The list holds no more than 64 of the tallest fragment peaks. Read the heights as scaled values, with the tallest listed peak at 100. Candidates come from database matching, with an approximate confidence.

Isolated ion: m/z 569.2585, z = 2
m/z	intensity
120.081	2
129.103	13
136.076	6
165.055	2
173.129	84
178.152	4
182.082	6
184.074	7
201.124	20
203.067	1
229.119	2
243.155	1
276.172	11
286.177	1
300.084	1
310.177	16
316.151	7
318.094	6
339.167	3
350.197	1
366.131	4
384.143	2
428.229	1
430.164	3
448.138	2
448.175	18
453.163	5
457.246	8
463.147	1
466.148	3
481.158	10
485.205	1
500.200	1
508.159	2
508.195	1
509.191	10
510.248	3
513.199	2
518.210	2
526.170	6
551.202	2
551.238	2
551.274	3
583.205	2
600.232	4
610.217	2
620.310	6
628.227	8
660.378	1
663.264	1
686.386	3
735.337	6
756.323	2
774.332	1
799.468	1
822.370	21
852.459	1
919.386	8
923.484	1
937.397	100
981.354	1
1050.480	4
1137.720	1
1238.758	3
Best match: SLDSDYFKY 0.99
Modified residues: none | Formula: C53H72N10O18 | Explained intensity: 72% | Backbone bonds with an ion: 8 of 8 | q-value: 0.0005 | Protein: Ubiquitin conjugation factor E4 B (UBE4B, O95155) | Position in protein: 535-543 | Species: Homo sapiens | Residues the ladder does not order: none
Assigned peaks:
120.081	2	Imm-F
129.103	13	?
136.076	6	Imm-Y
165.055	2	?
173.129	84	a2
178.152	4	?
182.082	6	y1
184.074	7	?
201.124	20	b2
203.067	1	DS internal
229.119	2	LD internal
243.155	1	?
276.172	11	FK internal
286.177	1	?
300.084	1	DSD-H2O internal
310.177	16	y2
316.151	7	b3
318.094	6	DSD internal
339.167	3	?
350.197	1	?
366.131	4	SDY internal
384.143	2	?
428.229	1	?
430.164	3	?
448.138	2	?
448.175	18	?
453.163	5	?
457.246	8	y3
463.147	1	?
466.148	3	?
481.158	10	DSDY internal
485.205	1	?
500.200	1	b5-H2O
508.159	2	?
508.195	1	?
509.191	10	?
510.248	3	?
513.199	2	SDYF internal
518.210	2	b5
526.170	6	?
551.202	2	?
551.238	2	?
551.274	3	?
583.205	2	?
600.232	4	?
610.217	2	?
620.310	6	y4
628.227	8	?
660.378	1	?
663.264	1	b6-H2O
686.386	3	?
735.337	6	y5
756.323	2	?
774.332	1	?
799.468	1	?
822.370	21	y6
852.459	1	?
919.386	8	y7-H2O
923.484	1	?
937.397	100	y7
981.354	1	?
1050.480	4	y8
1137.720	1	?
1238.758	3	?

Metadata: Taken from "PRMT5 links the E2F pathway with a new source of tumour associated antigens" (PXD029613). Taxonomy: Homo sapiens. Immunopeptidomics of HLA class I peptides from HCT116 colon cancer cells treated with the PRMT5 inhibitor T1-44 or DMSO vehicle. The aim is to find retained-intron-derived peptides presented on MHC class I after PRMT5 inhibition. Conditions of this sample: strain: HCT116; material: colon cancer cells. These peptides were analyzed without prior protease digestion. Analysis was carried out on Orbitrap Fusion Lumos.